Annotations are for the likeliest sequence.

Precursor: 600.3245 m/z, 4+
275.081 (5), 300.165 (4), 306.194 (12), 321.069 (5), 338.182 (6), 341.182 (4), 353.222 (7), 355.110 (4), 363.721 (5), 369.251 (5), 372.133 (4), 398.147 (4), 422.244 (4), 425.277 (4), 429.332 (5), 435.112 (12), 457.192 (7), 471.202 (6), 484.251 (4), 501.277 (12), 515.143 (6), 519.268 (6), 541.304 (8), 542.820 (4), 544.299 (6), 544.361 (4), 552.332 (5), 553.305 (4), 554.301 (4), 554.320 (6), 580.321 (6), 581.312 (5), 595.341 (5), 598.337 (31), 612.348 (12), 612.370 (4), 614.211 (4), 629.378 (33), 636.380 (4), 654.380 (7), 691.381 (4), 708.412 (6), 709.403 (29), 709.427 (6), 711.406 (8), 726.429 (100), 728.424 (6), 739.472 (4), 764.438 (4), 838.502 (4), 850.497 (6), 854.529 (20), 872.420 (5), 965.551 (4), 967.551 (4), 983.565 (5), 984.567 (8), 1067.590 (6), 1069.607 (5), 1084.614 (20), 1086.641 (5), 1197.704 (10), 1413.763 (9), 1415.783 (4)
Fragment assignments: 629.378: y5; 726.429: y6 +P; 363.721: y6^2; 854.529: y7 +K; 983.565: y8 +E; 1084.614: y9 +T; 542.820: y9^2; 1197.704: y10 +I; 1413.763: y12 +SE; 552.332: y14^3 +KL; 872.420: b7; 612.348: y5-NH3; 708.412: y6-H2O; 709.403: y6-NH3; 965.551: y8-H2O; 1067.590: y9-NH3; 484.251: b8-H2O^2; 275.081: int C[+57.0215]N; 321.069: int C[+57.0215]C[+57.0215]; 435.112: int C[+57.0215]C[+57.0215]N; 471.202: int C[+57.0215]NPV; 580.321: int PPRTQ
Suggested sequence: LC[+57.0215]C[+57.0215]NPVKLSEITEKPPRTQK [90%]
Theoretical neutral mass: 2397.2508 Da | Precursor mass error: +7.5 ppm | Cleavages seen: 9 of 19 | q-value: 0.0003 | From protein: NAD-dependent protein deacetylase sirtuin-1 (SIRT1, Q96EB6) | Protein positions: 500-519 | Precursor neutral mass: 2397.269 Da

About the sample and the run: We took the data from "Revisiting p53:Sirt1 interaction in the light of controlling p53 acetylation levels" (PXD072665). The material is from Homo sapiens. The study examines how the deacetylase Sirt1 binds and deacetylates the tumor suppressor p53, using recombinant proteins expressed in E. coli. Acetylated and non-acetylated p53 variants (monomeric, dimeric, tetrameric) were incubated with Sirt1 and analysed by native MS, time-resolved deacetylation LC-MS and DSBU cross-linking MS. Conditions of this sample: material: recombinant Sirt1; treatment: DSBU cross-linking; extract: AspN and trypsin digest. Proteolysis: trypsin.